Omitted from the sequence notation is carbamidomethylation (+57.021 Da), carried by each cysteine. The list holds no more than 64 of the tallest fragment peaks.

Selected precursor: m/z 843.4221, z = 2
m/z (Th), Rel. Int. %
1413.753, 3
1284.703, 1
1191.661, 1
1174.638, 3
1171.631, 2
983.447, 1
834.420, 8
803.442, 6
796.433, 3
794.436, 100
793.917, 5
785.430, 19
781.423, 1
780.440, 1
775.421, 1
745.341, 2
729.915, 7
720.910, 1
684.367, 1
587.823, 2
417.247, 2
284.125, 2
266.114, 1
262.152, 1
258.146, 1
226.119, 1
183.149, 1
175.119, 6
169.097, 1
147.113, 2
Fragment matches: -
Leading candidate: none found
Measured neutral mass: 1684.830 Da

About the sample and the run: Species in the dataset: Saccharomyces cerevisiae and Homo sapiens. Analysis was carried out on Orbitrap Fusion Lumos.